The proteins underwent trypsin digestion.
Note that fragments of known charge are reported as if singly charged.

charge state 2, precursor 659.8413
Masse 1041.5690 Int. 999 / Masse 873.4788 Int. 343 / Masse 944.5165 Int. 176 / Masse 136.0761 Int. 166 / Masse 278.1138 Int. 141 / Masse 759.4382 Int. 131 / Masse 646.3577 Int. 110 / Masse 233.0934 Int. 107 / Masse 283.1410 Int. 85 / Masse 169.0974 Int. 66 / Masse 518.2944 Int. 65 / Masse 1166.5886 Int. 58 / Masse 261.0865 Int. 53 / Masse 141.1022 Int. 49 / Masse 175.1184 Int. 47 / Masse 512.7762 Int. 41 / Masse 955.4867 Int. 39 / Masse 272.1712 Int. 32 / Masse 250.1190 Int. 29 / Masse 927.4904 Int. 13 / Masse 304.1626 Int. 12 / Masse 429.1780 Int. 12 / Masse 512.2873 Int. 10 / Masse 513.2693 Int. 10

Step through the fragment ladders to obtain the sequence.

Since the precursor at m/z 659.8413 has charge 2+, its neutral mass is 1317.668 Da.

y-ion series, C-terminus onward, starting at 19.018 (water plus a proton):
y1 175.1184: +156.1006 = R
y2 304.1626: +129.0442 = E
y4 518.2944: +214.1318 = a gap that fits L/I + T (order open)
y5 646.3577: +128.0633 = Q
y6 759.4382: +113.0805 = L/I
y7 873.4788: +114.0406 = N
y8 944.5165: +71.0377 = A
y9 1041.5690: +97.0525 = P
The last y ion falls 277.11 short of MH+, which corresponds to a gap that fits N + Y (order open)

Sequence with mass gaps: [277.11]PANLQ[214.1318]ER. Leu and Ile weigh the same, so both are written L.

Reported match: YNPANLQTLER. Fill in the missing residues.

YN weighs 277.106, for the gap of 277.11.
TL weighs 214.132, for the gap of 214.1318.
Whole peptide: calculated 1317.668 Da, measured 1317.668.

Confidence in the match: confident, 99%
What each peak is:
imm(Y)	136.08
internal PA-CO	141.10
internal PA	169.10
y1	175.12
a2	250.12
b2-NH3	261.09
b2	278.11
internal NPA	283.14
y2	304.16
b4-NH3	429.18
y9-H2O^2+	512.29
y9-NH3^2+	512.78
y4	518.29
y5	646.36
y6	759.44
y7	873.48
y8-NH3	927.49
y8	944.52
y9	1041.57